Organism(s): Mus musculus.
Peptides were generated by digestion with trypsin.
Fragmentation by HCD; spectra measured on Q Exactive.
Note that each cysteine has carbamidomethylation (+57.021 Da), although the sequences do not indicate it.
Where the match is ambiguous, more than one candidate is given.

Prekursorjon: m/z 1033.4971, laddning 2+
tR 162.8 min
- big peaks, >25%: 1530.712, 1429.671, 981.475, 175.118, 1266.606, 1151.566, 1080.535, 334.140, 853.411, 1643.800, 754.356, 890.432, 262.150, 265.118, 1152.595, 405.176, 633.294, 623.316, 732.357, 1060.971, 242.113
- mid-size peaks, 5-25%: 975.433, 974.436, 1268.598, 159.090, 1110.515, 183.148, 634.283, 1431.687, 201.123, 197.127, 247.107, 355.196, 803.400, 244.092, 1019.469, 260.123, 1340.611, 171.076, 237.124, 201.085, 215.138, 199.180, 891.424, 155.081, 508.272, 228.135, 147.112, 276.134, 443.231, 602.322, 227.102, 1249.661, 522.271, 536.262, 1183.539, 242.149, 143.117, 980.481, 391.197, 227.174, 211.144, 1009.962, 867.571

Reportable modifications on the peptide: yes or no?
The answer is no.

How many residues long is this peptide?
A total of 18 residues.

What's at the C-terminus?
Residue: arginine (R).

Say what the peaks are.
m/z 175.118: y1
m/z 197.127: internal LT-18
m/z 201.085: internal EA
m/z 215.138: internal LT
m/z 228.135: internal VQ
m/z 237.124: a2
m/z 242.113: internal TSA-18
m/z 247.107: b2-18
m/z 260.123: internal TSA
m/z 265.118: b2
m/z 334.140: b3-18
m/z 405.176: b4-18
m/z 508.272: a5
m/z 522.271: y4
m/z 536.262: b5
m/z 623.316: y5
m/z 754.356: y6
m/z 853.411: y7
m/z 981.475: y8
m/z 1080.535: y9
m/z 1151.566: y10
m/z 1266.606: y11
m/z 1429.671: y12
m/z 1530.712: y13
m/z 1643.800: y14

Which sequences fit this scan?
YTSALTYDAVQVMTEAFR
ID confidence: almost certain, 99%
Other candidates: n/a

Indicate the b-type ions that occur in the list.
b2 and b5.

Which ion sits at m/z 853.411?
For m/z 853.411, the assignment is y7: the last 7 residues (VMTEAFR), charge 1+.